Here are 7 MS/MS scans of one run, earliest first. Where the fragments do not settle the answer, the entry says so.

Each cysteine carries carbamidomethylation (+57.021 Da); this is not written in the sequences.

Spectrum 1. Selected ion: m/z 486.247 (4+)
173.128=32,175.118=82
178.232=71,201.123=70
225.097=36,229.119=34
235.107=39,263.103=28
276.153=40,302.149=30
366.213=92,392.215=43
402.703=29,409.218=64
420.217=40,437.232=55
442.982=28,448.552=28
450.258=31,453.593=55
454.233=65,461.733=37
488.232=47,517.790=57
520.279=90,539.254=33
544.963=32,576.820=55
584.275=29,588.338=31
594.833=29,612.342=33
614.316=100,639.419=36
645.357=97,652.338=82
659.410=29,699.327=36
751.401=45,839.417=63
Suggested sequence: KTHSS[Phospho]PALSLGHGPVTGSK selected as M+1 (fair, 70%); KTHS[Phospho]SPALSLGHGPVTGSK selected as M+1 (speculative, 10%); KT[Phospho]HSSPALSLGHGPVTGSK selected as M+1 (speculative, 10%)
Species: Mus musculus; Observed mass: 1940.959 Da (M+1 peak)
Assigned peaks for the leading candidate:
173.128=32 "unassigned",175.118=82 "unassigned"
178.232=71 "unassigned",201.123=70 "unassigned"
225.097=36 "unassigned",229.119=34 "unassigned"
235.107=39 "unassigned",263.103=28 "unassigned"
276.153=40 "unassigned",302.149=30 "unassigned"
366.213=92 "unassigned",392.215=43 "y4"
402.703=29 "unassigned",409.218=64 "unassigned"
420.217=40 "y9^2",437.232=55 "unassigned"
442.982=28 "unassigned",448.552=28 "unassigned"
450.258=31 "unassigned",453.593=55 "unassigned"
454.233=65 "b4",461.733=37 "unassigned"
488.232=47 "unassigned",517.790=57 "unassigned"
520.279=90 "y11^2",539.254=33 "unassigned"
544.963=32 "unassigned",576.820=55 "y12^2"
584.275=29 "unassigned",588.338=31 "y6"
594.833=29 "unassigned",612.342=33 "y13^2"
614.316=100 "unassigned",639.419=36 "unassigned"
645.357=97 "y7",652.338=82 "unassigned"
659.410=29 "unassigned",699.327=36 "unassigned"
751.401=45 "unassigned",839.417=63 "unassigned"

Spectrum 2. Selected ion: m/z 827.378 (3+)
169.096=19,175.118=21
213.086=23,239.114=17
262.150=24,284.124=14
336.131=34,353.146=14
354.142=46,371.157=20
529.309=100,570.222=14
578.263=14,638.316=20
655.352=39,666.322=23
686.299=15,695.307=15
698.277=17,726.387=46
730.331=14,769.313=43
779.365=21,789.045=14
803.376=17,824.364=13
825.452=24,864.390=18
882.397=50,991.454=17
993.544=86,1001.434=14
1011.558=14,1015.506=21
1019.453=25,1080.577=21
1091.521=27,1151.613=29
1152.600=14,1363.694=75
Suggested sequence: SEHTN[Deamidated]GAALHPDASPAVAGS[Phospho]PAVSR (good, 90%)
PTMs: deamidation on N5 and phosphorylation on S20; Calculated mass: 2479.1129 Da; Share of listed intensity explained: 85%; Species: Mus musculus; Observed mass: 2479.112 Da
Assigned peaks:
169.096=19 "internal PA",175.118=21 "y1"
213.086=23 "internal PD",239.114=17 "internal HT"
262.150=24 "y2",284.124=14 "internal PDA"
336.131=34 "b3-18",353.146=14 "unassigned"
354.142=46 "b3",371.157=20 "internal PDAS"
529.309=100 "y5",570.222=14 "b5"
578.263=14 "unassigned",638.316=20 "unassigned"
655.352=39 "y7-98",666.322=23 "unassigned"
686.299=15 "b14-18^2",695.307=15 "b14^2"
698.277=17 "b7",726.387=46 "y8-98"
730.331=14 "unassigned",769.313=43 "b8"
779.365=21 "b16^2",789.045=14 "unassigned"
803.376=17 "unassigned",824.364=13 "y8"
825.452=24 "y9-98",864.390=18 "b18^2"
882.397=50 "b9",991.454=17 "a10"
993.544=86 "y11-98",1001.434=14 "b10-18"
1011.558=14 "unassigned",1015.506=21 "unassigned"
1019.453=25 "b10",1080.577=21 "y12-98"
1091.521=27 "y11",1151.613=29 "y13-98"
1152.600=14 "unassigned",1363.694=75 "y15-98"

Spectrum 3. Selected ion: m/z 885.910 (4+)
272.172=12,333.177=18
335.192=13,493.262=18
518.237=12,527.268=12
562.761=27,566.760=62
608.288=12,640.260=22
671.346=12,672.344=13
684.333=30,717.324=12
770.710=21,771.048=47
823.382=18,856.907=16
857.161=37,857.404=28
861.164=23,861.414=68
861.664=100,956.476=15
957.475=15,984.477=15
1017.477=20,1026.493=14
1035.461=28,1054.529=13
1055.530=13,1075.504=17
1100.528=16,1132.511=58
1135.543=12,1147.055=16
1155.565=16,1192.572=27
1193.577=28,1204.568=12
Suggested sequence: RERPGS[Phospho]TGEGDLVSLRENDMKPPDNTDSASTK selected as M+1 (fair, 70%); RERPGST[Phospho]GEGDLVSLRENDMKPPDNTDSASTK selected as M+1 (speculative, 15%); other (speculative, 15%)
Species: Mus musculus; Observed mass: 3539.611 Da (M+1 peak)
Assigned peaks for the leading candidate:
272.172=12 "unassigned",333.177=18 "b6-98^2"
335.192=13 "y3",493.262=18 "y5"
518.237=12 "y10^2",527.268=12 "unassigned"
562.761=27 "b11-98^2",566.760=62 "y11^2"
608.288=12 "y6",640.260=22 "internal PPDNTD"
671.346=12 "unassigned",672.344=13 "unassigned"
684.333=30 "unassigned",717.324=12 "unassigned"
770.710=21 "unassigned",771.048=47 "unassigned"
823.382=18 "y8",856.907=16 "unassigned"
857.161=37 "unassigned",857.404=28 "unassigned"
861.164=23 "parent-98^4",861.414=68 "parent-98^4 isotope"
861.664=100 "parent-98^4 2nd isotope",956.476=15 "unassigned"
957.475=15 "unassigned",984.477=15 "unassigned"
1017.477=20 "b18^2",1026.493=14 "unassigned"
1035.461=28 "y10",1054.529=13 "unassigned"
1055.530=13 "unassigned",1075.504=17 "unassigned"
1100.528=16 "unassigned",1132.511=58 "y11"
1135.543=12 "unassigned",1147.055=16 "unassigned"
1155.565=16 "b21-98^2",1192.572=27 "unassigned"
1193.577=28 "unassigned",1204.568=12 "b21^2"

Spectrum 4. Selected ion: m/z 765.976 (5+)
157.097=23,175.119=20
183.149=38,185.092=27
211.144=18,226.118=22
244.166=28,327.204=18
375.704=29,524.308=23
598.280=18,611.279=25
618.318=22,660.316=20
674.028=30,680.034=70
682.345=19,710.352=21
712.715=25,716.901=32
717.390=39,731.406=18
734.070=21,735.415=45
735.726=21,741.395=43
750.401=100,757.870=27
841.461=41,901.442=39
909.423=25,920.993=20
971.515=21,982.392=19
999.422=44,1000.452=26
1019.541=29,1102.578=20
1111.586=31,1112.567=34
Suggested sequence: unidentified
Observed mass: 3824.844 Da

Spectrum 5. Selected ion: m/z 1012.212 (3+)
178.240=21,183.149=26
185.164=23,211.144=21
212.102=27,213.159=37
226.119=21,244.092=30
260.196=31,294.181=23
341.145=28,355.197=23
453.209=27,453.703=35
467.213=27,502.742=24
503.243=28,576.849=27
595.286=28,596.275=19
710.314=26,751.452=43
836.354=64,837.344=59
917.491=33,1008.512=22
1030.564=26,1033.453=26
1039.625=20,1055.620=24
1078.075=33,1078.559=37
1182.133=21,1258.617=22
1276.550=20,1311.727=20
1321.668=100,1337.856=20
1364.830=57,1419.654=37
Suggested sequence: VILPPRPGPQPLVHIPEEGVQAGAGLS[Phospho]PK selected as M+1 (tentative, 60%); other (tentative, 40%)
Observed mass: 3033.614 Da (M+1 peak)
Assigned peaks:
178.240=21 "unassigned",183.149=26 "unassigned"
185.164=23 "a2",211.144=21 "unassigned"
212.102=27 "unassigned",213.159=37 "b2"
226.119=21 "unassigned",244.092=30 "unassigned"
260.196=31 "unassigned",294.181=23 "unassigned"
341.145=28 "unassigned",355.197=23 "unassigned"
453.209=27 "unassigned",453.703=35 "unassigned"
467.213=27 "unassigned",502.742=24 "unassigned"
503.243=28 "unassigned",576.849=27 "b11^2"
595.286=28 "unassigned",596.275=19 "unassigned"
710.314=26 "unassigned",751.452=43 "b14^2"
836.354=64 "unassigned",837.344=59 "unassigned"
917.491=33 "unassigned",1008.512=22 "unassigned"
1030.564=26 "unassigned",1033.453=26 "unassigned"
1039.625=20 "unassigned",1055.620=24 "b10"
1078.075=33 "unassigned",1078.559=37 "unassigned"
1182.133=21 "unassigned",1258.617=22 "unassigned"
1276.550=20 "unassigned",1311.727=20 "unassigned"
1321.668=100 "y14-98",1337.856=20 "unassigned"
1364.830=57 "b13",1419.654=37 "y14"

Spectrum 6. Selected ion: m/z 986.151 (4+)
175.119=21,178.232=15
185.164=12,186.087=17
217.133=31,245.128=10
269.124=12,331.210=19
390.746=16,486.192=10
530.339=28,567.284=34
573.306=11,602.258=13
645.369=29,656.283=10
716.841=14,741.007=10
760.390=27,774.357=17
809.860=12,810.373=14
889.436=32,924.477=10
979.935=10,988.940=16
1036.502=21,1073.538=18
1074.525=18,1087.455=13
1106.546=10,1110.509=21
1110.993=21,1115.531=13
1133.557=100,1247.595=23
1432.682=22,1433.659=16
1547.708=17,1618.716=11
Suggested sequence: GQTYAT[Phospho]EWSDDESGNPFGGNEAN[Deamidated]GGANPFEDDAKGVR selected as M+1 (good, 90%)
PTMs: phosphorylation on T6 and deamidation on N23; Calculated mass: 3939.5769 Da; Share of listed intensity explained: 69%; Species: Mus musculus; Observed mass: 3940.575 Da (M+1 peak)
Assigned peaks:
175.119=21 "y1",178.232=15 "unassigned"
185.164=12 "unassigned",186.087=17 "b2"
217.133=31 "internal PF-28",245.128=10 "internal PF"
269.124=12 "b3-18",331.210=19 "y3"
390.746=16 "unassigned",486.192=10 "unassigned"
530.339=28 "y5",567.284=34 "y10^2"
573.306=11 "unassigned",602.258=13 "internal PFGGNE"
645.369=29 "y6",656.283=10 "unassigned"
716.841=14 "y14^2",741.007=10 "unassigned"
760.390=27 "y7",774.357=17 "y15^2"
809.860=12 "unassigned",810.373=14 "unassigned"
889.436=32 "y8",924.477=10 "unassigned"
979.935=10 "y20-17^2",988.940=16 "unassigned"
1036.502=21 "y9",1073.538=18 "unassigned"
1074.525=18 "unassigned",1087.455=13 "unassigned"
1106.546=10 "unassigned",1110.509=21 "y22^2"
1110.993=21 "unassigned",1115.531=13 "y10-18"
1133.557=100 "y10",1247.595=23 "y11"
1432.682=22 "y14",1433.659=16 "unassigned"
1547.708=17 "y15",1618.716=11 "unassigned"

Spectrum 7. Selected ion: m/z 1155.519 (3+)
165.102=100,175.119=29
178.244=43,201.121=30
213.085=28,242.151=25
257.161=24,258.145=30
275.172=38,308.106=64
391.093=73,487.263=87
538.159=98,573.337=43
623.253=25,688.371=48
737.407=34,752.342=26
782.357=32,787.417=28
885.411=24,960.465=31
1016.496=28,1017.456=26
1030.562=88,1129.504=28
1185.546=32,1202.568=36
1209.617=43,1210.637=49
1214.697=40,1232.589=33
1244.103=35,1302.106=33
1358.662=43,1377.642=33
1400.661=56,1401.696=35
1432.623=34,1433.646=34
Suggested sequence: FCDDILDSYFRPGPGGVS[Phospho]PAGQEMVDANLQK selected as M+1 (good, 85%); other (speculative, 15%)
PTMs: phosphorylation on S18; Calculated mass: 3462.5262 Da; Share of listed intensity explained: 36%; Species: Mus musculus; Observed mass: 3463.535 Da (M+1 peak)
Assigned peaks:
165.102=100 "unassigned",175.119=29 "unassigned"
178.244=43 "unassigned",201.121=30 "unassigned"
213.085=28 "unassigned",242.151=25 "unassigned"
257.161=24 "y2-18",258.145=30 "y2-17"
275.172=38 "y2",308.106=64 "b2"
391.093=73 "internal CDD",487.263=87 "unassigned"
538.159=98 "b4",573.337=43 "y5"
623.253=25 "unassigned",688.371=48 "y6"
737.407=34 "unassigned",752.342=26 "unassigned"
782.357=32 "unassigned",787.417=28 "y7"
885.411=24 "unassigned",960.465=31 "unassigned"
1016.496=28 "unassigned",1017.456=26 "unassigned"
1030.562=88 "unassigned",1129.504=28 "unassigned"
1185.546=32 "unassigned",1202.568=36 "unassigned"
1209.617=43 "unassigned",1210.637=49 "unassigned"
1214.697=40 "unassigned",1232.589=33 "y11"
1244.103=35 "y24-98^2",1302.106=33 "unassigned"
1358.662=43 "unassigned",1377.642=33 "unassigned"
1400.661=56 "y13",1401.696=35 "unassigned"
1432.623=34 "b11",1433.646=34 "unassigned"

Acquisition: The origin of the sample is Mus musculus. Mice were injected in the cortex or striatum with mouse alpha-synuclein preformed fibrils (PFFs) or monomeric alpha-synuclein as control to model early synucleinopathy. Phosphoproteomics of sensorimotor cortex homogenates 3 months post-injection compares PFF- versus monomer-injected animals for each injection site. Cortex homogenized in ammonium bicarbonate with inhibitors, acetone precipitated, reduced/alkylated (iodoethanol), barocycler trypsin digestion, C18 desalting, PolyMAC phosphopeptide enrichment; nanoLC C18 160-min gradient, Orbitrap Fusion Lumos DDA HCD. Proteins were digested with trypsin. Note that the data were acquired on Orbitrap Fusion Lumos with HCD fragmentation.